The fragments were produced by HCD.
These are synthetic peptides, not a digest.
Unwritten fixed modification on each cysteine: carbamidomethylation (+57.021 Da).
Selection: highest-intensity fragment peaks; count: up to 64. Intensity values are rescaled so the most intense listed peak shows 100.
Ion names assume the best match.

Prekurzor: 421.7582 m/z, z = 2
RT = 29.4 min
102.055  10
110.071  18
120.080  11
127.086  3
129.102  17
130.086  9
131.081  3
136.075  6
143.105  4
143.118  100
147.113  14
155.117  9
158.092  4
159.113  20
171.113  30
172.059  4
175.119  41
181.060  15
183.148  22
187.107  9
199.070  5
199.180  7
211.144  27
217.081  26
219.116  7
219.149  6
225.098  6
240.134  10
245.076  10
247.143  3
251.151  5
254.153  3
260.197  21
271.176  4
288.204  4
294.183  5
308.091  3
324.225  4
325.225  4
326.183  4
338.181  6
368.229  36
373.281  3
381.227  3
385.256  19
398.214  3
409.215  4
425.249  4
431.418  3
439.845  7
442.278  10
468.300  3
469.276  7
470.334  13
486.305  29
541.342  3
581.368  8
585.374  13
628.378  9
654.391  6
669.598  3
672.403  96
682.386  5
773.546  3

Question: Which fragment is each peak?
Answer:
143.118	a2
672.403	y6
175.119	y1
368.229	y3-NH3
171.113	b2
486.305	y4
211.144	internal PI
183.148	internal PI-CO
159.113	internal VS-CO
385.256	y3
585.374	y5
240.134	b3-H2O
187.107	internal VS
469.276	y4-NH3
654.391	y6-H2O
158.092	y1-NH3
271.176	y2-NH3
288.204	y2

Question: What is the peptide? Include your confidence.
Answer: AVSVTPIR
Certainty: 0.99

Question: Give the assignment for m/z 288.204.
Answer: m/z 288.204 is assigned as y2, that is, the last 2 residues (IR), charge 1+.

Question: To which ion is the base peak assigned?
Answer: Identity of m/z 143.118: a2 - the first 2 residues (AV), charge 1+, minus CO.

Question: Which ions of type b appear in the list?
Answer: b2.